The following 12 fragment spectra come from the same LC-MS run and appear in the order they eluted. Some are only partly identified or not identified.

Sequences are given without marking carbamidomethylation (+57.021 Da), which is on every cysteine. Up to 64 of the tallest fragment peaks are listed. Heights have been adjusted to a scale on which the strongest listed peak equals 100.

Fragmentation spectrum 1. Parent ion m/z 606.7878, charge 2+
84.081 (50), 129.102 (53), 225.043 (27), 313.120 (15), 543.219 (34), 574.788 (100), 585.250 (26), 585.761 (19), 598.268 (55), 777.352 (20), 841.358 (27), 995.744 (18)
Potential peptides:
1. KDKNEEM(+15.99)FR (90%)
Theoretical neutral mass: 1211.5605 Da
Protein match: Leucine dehydrogenase (BATR1942_10345, A0ABM5LYN3)
Observed mass: 1211.561 Da
Order not fixed by the main ion series: K1-K3, N4-E5, E6-R9
Assignments:
84.081 50 imm. K-NH3
129.102 53 none
225.043 27 none
313.120 15 none
543.219 34 none
574.788 100 p-CH4SO 2+
585.250 26 none
585.761 19 none
598.268 55 y4
777.352 20 y6-CH4SO
841.358 27 y6
995.744 18 none

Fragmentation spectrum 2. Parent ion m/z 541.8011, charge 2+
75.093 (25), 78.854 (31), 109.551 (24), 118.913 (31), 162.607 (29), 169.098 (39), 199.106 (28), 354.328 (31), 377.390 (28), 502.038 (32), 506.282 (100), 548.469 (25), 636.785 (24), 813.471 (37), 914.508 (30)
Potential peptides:
1. APTSQTRPPK (90%)
Theoretical neutral mass: 1081.5880 Da
Protein match: Propionyl-CoA carboxylase (BATR1942_07155, A0ABM5LWY5)
Observed mass: 1081.588 Da
Order not fixed by the main ion series: S4-K10
Assignments:
75.093 25 none
78.854 31 none
109.551 24 none
118.913 31 none
162.607 29 none
169.098 39 b2
199.106 28 none
354.328 31 none
377.390 28 none
502.038 32 none
506.282 100 y9 2+
548.469 25 none
636.785 24 none
813.471 37 y7
914.508 30 y8

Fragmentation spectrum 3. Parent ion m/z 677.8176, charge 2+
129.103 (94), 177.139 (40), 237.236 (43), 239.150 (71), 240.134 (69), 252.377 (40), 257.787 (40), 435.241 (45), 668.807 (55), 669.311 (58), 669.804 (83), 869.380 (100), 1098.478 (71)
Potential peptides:
1. QKTGAGMMDCKK (90%)
Theoretical neutral mass: 1353.6203 Da
Protein match: Elongation factor Ts (tsf, A0ABM5LWE4)
Observed mass: 1353.621 Da
Order not fixed by the main ion series: Q1-K2, T3-A5, G6-D9, C10-K12
Assignments:
129.103 94 y1-H2O
177.139 40 none
237.236 43 none
239.150 71 b2-H2O
240.134 69 b2-NH3
252.377 40 none
257.787 40 none
435.241 45 y3
668.807 55 p-H2O 2+
669.311 58 p-NH3 2+
669.804 83 none
869.380 100 y7
1098.478 71 y10

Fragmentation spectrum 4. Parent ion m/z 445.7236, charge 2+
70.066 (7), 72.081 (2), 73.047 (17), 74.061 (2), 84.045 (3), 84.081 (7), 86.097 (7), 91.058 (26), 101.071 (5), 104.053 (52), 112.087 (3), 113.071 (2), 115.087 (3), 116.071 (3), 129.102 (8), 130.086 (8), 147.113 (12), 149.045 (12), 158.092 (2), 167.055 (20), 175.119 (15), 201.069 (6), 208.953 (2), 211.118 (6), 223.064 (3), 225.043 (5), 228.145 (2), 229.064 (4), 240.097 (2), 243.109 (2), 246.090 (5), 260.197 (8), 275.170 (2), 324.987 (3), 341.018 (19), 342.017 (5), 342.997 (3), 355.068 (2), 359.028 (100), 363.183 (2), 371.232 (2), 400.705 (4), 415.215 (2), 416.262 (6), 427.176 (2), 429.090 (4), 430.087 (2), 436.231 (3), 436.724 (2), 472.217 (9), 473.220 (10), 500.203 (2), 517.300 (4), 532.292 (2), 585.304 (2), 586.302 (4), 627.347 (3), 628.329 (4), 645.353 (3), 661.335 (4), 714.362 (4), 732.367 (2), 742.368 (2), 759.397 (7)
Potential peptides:
1. MNQQEIK (99%)
Theoretical neutral mass: 889.4328 Da
Protein match: General stress protein (BATR1942_20825, A0ABM5M4J8)
Observed mass: 889.433 Da
Order not fixed by the main ion series: Q4-E5
Assignments:
70.066 7 none
72.081 2 none
73.047 17 none
74.061 2 none
84.045 3 imm. E-H2O
84.081 7 imm. K-NH3
86.097 7 imm. L/I
91.058 26 none
101.071 5 imm. Q
104.053 52 imm. M
112.087 3 none
113.071 2 none
115.087 3 none
116.071 3 none
129.102 8 y1-H2O
130.086 8 y1-NH3
147.113 12 y1
149.045 12 none
158.092 2 none
167.055 20 none
175.119 15 none
201.069 6 none
208.953 2 none
211.118 6 none
223.064 3 none
225.043 5 none
228.145 2 none
229.064 4 b2-NH3
240.097 2 none
243.109 2 none
246.090 5 b2
260.197 8 y2
275.170 2 none
324.987 3 none
341.018 19 none
342.017 5 none
342.997 3 none
355.068 2 none
359.028 100 none
363.183 2 none
371.232 2 y3-H2O
400.705 4 none
415.215 2 none
416.262 6 none
427.176 2 none
429.090 4 none
430.087 2 none
436.231 3 none
436.724 2 p-H2O 2+
472.217 9 none
473.220 10 none
500.203 2 none
517.300 4 y4
532.292 2 none
585.304 2 none
586.302 4 none
627.347 3 y5-H2O
628.329 4 y5-NH3
645.353 3 y5
661.335 4 none
714.362 4 none
732.367 2 none
742.368 2 y6-NH3
759.397 7 y6

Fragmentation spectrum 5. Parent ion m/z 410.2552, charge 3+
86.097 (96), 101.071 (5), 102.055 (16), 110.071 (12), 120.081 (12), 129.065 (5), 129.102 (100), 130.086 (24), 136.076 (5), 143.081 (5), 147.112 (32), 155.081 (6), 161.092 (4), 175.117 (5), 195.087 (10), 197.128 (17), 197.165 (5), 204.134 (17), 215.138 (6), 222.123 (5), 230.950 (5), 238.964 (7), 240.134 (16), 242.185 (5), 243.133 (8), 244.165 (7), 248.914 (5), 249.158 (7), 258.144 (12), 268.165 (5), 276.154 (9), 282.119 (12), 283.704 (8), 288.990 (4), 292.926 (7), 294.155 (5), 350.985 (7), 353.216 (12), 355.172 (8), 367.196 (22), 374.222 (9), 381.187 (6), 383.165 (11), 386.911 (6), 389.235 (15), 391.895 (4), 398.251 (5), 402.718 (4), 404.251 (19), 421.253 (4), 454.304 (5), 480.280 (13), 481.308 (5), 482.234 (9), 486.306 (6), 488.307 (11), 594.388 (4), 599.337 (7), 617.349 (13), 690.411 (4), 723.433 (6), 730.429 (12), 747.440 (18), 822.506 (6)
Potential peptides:
1. EKLKIEVLEK (99%)
Theoretical neutral mass: 1227.7438 Da
Protein match: ABC transporter domain-containing protein (BATR1942_20275, A0ABM5M4A2)
Observed mass: 1227.744 Da
Order not fixed by the main ion series: E1-K2, L3-K4
Assignments:
86.097 96 imm. L/I
101.071 5 none
102.055 16 a1
110.071 12 none
120.081 12 none
129.065 5 none
129.102 100 y1-H2O
130.086 24 y1-NH3
136.076 5 none
143.081 5 none
147.112 32 y1
155.081 6 none
161.092 4 none
175.117 5 none
195.087 10 none
197.128 17 none
197.165 5 none
204.134 17 none
215.138 6 internal IE-CO
222.123 5 none
230.950 5 none
238.964 7 none
240.134 16 b2-H2O
242.185 5 internal KL
243.133 8 internal IE
244.165 7 none
248.914 5 none
249.158 7 none
258.144 12 b2
268.165 5 none
276.154 9 y2
282.119 12 none
283.704 8 none
288.990 4 none
292.926 7 none
294.155 5 none
350.985 7 none
353.216 12 b3-H2O
355.172 8 none
367.196 22 none
374.222 9 none
381.187 6 none
383.165 11 none
386.911 6 none
389.235 15 y3
391.895 4 none
398.251 5 none
402.718 4 none
404.251 19 p-H2O 3+
421.253 4 y7-NH3 2+
454.304 5 none
480.280 13 none
481.308 5 b4-H2O
482.234 9 none
486.306 6 y8 2+
488.307 11 y4
594.388 4 b5-H2O
599.337 7 y5-H2O
617.349 13 y5
690.411 4 none
723.433 6 b6-H2O
730.429 12 y6
747.440 18 none
822.506 6 b7-H2O
Likely also present: TSGHVPGIIYGK [z=3] - y2 at 204.134 | y3 at 367.196 | b4 at 383.165 | y4 at 480.280 | b5 at 482.234 | y7 at 747.440

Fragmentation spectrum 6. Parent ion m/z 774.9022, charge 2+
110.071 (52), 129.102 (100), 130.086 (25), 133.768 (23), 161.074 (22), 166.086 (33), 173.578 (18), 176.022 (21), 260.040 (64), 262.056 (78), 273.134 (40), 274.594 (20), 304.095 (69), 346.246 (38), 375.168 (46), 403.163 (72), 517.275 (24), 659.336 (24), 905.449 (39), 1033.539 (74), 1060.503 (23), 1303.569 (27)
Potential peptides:
1. GMDVIKESIDDAKK (90%)
Theoretical neutral mass: 1547.7865 Da
Protein match: RNA methyltransferase (BATR1942_01625, A0ABM5LU84)
Observed mass: 1547.790 Da
Order not fixed by the main ion series: G1-D3, E7-D11, A12-K14
Assignments:
110.071 52 none
129.102 100 y1-H2O
130.086 25 y1-NH3
133.768 23 none
161.074 22 a2
166.086 33 none
173.578 18 none
176.022 21 none
260.040 64 none
262.056 78 none
273.134 40 none
274.594 20 none
304.095 69 b3
346.246 38 y3
375.168 46 a4
403.163 72 b4
517.275 24 y9 2+
659.336 24 none
905.449 39 y8
1033.539 74 y9
1060.503 23 none
1303.569 27 none

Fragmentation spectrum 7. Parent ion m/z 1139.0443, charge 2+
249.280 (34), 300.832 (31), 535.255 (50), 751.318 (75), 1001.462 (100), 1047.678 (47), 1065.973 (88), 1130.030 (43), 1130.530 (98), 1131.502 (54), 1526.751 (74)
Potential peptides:
1. YLTIEAQGIREHDSEMQEK (60%)
Observed mass: 2276.074 Da
Assignments:
249.280 34 none
300.832 31 none
535.255 50 y4
751.318 75 y6
1001.462 100 b17 2+
1047.678 47 none
1065.973 88 b18 2+
1130.030 43 p-H2O 2+
1130.530 98 p-NH3 2+
1131.502 54 none
1526.751 74 b13

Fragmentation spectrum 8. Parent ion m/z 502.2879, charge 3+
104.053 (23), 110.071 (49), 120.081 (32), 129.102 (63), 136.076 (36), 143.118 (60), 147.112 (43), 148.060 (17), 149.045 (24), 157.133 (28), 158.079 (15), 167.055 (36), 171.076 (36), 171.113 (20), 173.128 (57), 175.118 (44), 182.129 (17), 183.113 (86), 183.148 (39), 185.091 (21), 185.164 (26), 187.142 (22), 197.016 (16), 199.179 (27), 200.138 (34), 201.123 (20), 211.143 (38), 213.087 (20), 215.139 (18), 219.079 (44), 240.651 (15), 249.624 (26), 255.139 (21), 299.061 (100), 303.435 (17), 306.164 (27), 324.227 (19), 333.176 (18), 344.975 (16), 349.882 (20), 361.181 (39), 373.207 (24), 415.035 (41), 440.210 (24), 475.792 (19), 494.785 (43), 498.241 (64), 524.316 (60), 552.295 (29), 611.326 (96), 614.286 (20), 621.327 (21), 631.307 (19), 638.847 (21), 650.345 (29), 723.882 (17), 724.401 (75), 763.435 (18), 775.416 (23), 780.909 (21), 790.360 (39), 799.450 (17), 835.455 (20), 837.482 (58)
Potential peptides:
1. QVETPLLILHGER (99%)
Theoretical neutral mass: 1503.8409 Da
Protein match: Acylaminoacyl-peptidase (BATR1942_13940, A0ABM5M0R1)
Observed mass: 1503.842 Da
Order not fixed by the main ion series: Q1-T4, G11-E12
Assignments:
104.053 23 none
110.071 49 imm. H
120.081 32 none
129.102 63 none
136.076 36 none
143.118 60 none
147.112 43 none
148.060 17 none
149.045 24 none
157.133 28 none
158.079 15 none
167.055 36 none
171.076 36 none
171.113 20 none
173.128 57 none
175.118 44 y1
182.129 17 none
183.113 86 none
183.148 39 none
185.091 21 none
185.164 26 none
187.142 22 none
197.016 16 none
199.179 27 none
200.138 34 a2
201.123 20 none
211.143 38 none
213.087 20 none
215.139 18 none
219.079 44 none
240.651 15 none
249.624 26 y4 2+
255.139 21 none
299.061 100 none
303.435 17 none
306.164 27 y5 2+
324.227 19 internal PLL
333.176 18 none
344.975 16 none
349.882 20 none
361.181 39 y3
373.207 24 none
415.035 41 none
440.210 24 b4-H2O
475.792 19 y8 2+
494.785 43 none
498.241 64 y4
524.316 60 y9 2+
552.295 29 none
611.326 96 y5
614.286 20 none
621.327 21 none
631.307 19 none
638.847 21 none
650.345 29 b6-H2O
723.882 17 none
724.401 75 y6
763.435 18 b7-H2O
775.416 23 none
780.909 21 none
790.360 39 none
799.450 17 none
835.455 20 none
837.482 58 y7

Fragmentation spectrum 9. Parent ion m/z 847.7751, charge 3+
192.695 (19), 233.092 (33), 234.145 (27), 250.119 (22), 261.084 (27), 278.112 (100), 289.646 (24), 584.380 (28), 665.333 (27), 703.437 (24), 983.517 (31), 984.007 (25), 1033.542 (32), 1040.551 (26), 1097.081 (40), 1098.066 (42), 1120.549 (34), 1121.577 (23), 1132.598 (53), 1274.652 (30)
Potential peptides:
1. YNANIFRPAINFSTNDKVEISK (90%)
Theoretical neutral mass: 2540.3023 Da
Protein match: Bacteriocin-associated integral membrane protein (BATR1942_20270, A0ABM5M486)
Observed mass: 2540.303 Da
Order not fixed by the main ion series: Y1-N2, N4-I5, F6-N11, F12-S13, T14-D16, V18-E19, S21-K22
Assignments:
192.695 19 none
233.092 33 none
234.145 27 y2
250.119 22 a2
261.084 27 b2-NH3
278.112 100 b2
289.646 24 none
584.380 28 none
665.333 27 none
703.437 24 y6
983.517 31 y17 2+
984.007 25 b17 2+
1033.542 32 y9
1040.551 26 none
1097.081 40 y19 2+
1098.066 42 b19 2+
1120.549 34 none
1121.577 23 none
1132.598 53 y20 2+
1274.652 30 b11

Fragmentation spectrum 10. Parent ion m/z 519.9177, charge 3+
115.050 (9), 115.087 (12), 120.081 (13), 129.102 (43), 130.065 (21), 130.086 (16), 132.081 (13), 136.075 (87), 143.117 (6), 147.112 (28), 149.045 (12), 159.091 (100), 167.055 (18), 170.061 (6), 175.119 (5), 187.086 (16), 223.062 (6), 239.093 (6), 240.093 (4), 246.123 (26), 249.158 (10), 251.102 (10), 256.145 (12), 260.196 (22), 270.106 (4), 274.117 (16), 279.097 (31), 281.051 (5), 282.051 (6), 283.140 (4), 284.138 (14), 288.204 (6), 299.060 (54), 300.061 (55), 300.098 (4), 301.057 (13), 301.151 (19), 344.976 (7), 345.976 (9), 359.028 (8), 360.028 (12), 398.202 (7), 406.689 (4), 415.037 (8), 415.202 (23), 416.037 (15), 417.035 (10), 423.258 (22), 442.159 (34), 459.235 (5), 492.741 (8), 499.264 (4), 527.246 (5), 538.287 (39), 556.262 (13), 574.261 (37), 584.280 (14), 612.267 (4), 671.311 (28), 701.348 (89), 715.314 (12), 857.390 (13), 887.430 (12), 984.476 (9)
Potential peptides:
1. SWKGDPWYDYIK (99%)
Theoretical neutral mass: 1556.7300 Da
Protein match: Iron(III) dicitrate transporter binding lipoprotein (BATR1942_01785, A0ABN3Z772)
Observed mass: 1556.731 Da
Order not fixed by the main ion series: S1-W2, K3-G4
Assignments:
115.050 9 none
115.087 12 none
120.081 13 none
129.102 43 y1-H2O
130.065 21 none
130.086 16 y1-NH3
132.081 13 none
136.075 87 imm. Y
143.117 6 none
147.112 28 y1
149.045 12 none
159.091 100 imm. W
167.055 18 none
170.061 6 none
175.119 5 none
187.086 16 none
223.062 6 none
239.093 6 none
240.093 4 none
246.123 26 a2
249.158 10 none
251.102 10 internal YD-CO
256.145 12 internal PW-CO
260.196 22 y2
270.106 4 internal GDP
274.117 16 b2
279.097 31 internal YD
281.051 5 none
282.051 6 none
283.140 4 none
284.138 14 internal PW
288.204 6 none
299.060 54 none
300.061 55 none
300.098 4 none
301.057 13 none
301.151 19 internal KGD
344.976 7 none
345.976 9 none
359.028 8 none
360.028 12 none
398.202 7 internal KGDP
406.689 4 none
415.037 8 none
415.202 23 none
416.037 15 none
417.035 10 none
423.258 22 y3
442.159 34 internal YDY
459.235 5 b4
492.741 8 y7 2+
499.264 4 none
527.246 5 none
538.287 39 y4
556.262 13 none
574.261 37 b5
584.280 14 none
612.267 4 none
671.311 28 b6
701.348 89 y5
715.314 12 none
857.390 13 b7
887.430 12 y6
984.476 9 y7

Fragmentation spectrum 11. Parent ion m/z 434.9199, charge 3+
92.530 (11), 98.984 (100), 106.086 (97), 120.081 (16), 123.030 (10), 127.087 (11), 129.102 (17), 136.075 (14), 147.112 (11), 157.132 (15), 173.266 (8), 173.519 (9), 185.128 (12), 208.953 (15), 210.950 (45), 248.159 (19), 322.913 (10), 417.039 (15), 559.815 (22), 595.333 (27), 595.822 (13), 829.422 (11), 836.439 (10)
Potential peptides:
1. IAMEILRDITK (90%)
Theoretical neutral mass: 1301.7377 Da
Protein match: DNA gyrase subunit A (gyrA, A0ABM5M3A3)
Observed mass: 1301.738 Da
Order not fixed by the main ion series: M3-I9
Assignments:
92.530 11 none
98.984 100 none
106.086 97 none
120.081 16 none
123.030 10 none
127.087 11 none
129.102 17 y1-H2O
136.075 14 none
147.112 11 y1
157.132 15 a2
173.266 8 none
173.519 9 none
185.128 12 b2
208.953 15 none
210.950 45 none
248.159 19 y2
322.913 10 none
417.039 15 none
559.815 22 y9 2+
595.333 27 y10 2+
595.822 13 none
829.422 11 none
836.439 10 none

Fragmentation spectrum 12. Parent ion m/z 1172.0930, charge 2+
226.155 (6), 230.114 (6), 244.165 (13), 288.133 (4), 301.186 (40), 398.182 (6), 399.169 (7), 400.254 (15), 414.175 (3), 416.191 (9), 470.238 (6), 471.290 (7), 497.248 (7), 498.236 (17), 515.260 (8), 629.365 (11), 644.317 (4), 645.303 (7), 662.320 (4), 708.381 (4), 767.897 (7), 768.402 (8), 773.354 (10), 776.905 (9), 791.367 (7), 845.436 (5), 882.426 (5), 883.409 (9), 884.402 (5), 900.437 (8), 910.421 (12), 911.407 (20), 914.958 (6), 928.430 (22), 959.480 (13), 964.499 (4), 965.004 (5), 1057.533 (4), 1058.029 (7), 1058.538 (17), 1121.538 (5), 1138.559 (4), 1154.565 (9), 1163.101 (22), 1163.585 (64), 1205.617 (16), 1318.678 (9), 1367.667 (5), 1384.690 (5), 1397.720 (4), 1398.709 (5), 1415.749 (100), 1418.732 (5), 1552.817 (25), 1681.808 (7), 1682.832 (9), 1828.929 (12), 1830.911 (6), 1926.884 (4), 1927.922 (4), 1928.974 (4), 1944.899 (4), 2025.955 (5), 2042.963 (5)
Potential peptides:
1. QTWVFEHPIFVNSEGTAVGPK (99%)
Theoretical neutral mass: 2342.1695 Da
Protein match: Stage V sporulation protein AD (BATR1942_09985, A0ABM5LYG5)
Observed mass: 2342.171 Da
Order not fixed by the main ion series: Q1-T2, S13-E14, G15-T16, P20-K21
Assignments:
226.155 6 y2-H2O
230.114 6 b2
244.165 13 y2
288.133 4 internal TW
301.186 40 y3
398.182 6 b3-H2O
399.169 7 b3-NH3
400.254 15 y4
414.175 3 internal FEH
416.191 9 b3
470.238 6 none
471.290 7 y5
497.248 7 b4-H2O
498.236 17 b4-NH3
515.260 8 b4
629.365 11 y7
644.317 4 b5-H2O
645.303 7 b5-NH3
662.320 4 b5
708.381 4 y14 2+
767.897 7 y15-H2O 2+
768.402 8 y15-NH3 2+
773.354 10 b6-H2O
776.905 9 y15 2+
791.367 7 b6
845.436 5 y9
882.426 5 none
883.409 9 none
884.402 5 none
900.437 8 a7
910.421 12 b7-H2O
911.407 20 b7-NH3
914.958 6 y17 2+
928.430 22 b7
959.480 13 y10
964.499 4 y18 2+
965.004 5 y18 2+ isotope
1057.533 4 y19 2+
1058.029 7 y19 2+ isotope
1058.538 17 y11
1121.538 5 b9-NH3
1138.559 4 b9
1154.565 9 none
1163.101 22 p-H2O 2+
1163.585 64 p-NH3 2+
1205.617 16 y12
1318.678 9 y13
1367.667 5 b11-NH3
1384.690 5 b11
1397.720 4 y14-H2O
1398.709 5 y14-NH3
1415.749 100 y14
1418.732 5 none
1552.817 25 y15
1681.808 7 none
1682.832 9 none
1828.929 12 y17
1830.911 6 none
1926.884 4 b17-NH3
1927.922 4 none
1928.974 4 none
1944.899 4 none
2025.955 5 b18-NH3
2042.963 5 b18

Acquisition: The sample was taken from Bacillus atrophaeus ATCC 9372. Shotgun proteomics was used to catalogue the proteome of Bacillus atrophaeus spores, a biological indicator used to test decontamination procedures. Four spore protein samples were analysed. The peptides come from proteins digested with trypsin. Spectra were acquired on Q Exactive HF.